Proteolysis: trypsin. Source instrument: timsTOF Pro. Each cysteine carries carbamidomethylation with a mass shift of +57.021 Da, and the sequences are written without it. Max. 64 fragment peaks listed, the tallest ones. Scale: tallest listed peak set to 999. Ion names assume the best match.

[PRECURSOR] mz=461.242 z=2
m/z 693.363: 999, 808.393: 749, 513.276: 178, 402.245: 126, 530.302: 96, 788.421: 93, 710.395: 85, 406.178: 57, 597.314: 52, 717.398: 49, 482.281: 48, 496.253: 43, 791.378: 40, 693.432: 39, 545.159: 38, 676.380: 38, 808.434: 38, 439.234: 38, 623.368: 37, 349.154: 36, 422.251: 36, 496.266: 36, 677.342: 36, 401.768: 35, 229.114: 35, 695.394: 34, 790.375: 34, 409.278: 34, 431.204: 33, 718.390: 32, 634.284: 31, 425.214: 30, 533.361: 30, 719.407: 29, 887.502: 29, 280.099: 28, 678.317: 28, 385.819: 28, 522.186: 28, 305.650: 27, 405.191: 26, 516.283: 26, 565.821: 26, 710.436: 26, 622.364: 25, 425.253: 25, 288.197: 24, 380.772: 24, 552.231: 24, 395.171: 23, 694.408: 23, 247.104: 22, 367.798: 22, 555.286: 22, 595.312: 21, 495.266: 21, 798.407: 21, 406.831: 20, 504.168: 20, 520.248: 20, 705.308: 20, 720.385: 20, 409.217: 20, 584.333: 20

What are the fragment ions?
mz,ion
402.245,y3
513.276,y4-NH3
530.302,y4
634.284,b5
693.363,y5
790.375,y6-H2O
791.378,y6-NH3
808.393,y6

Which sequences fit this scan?
LDYQNLR
Assignment confidence: 99%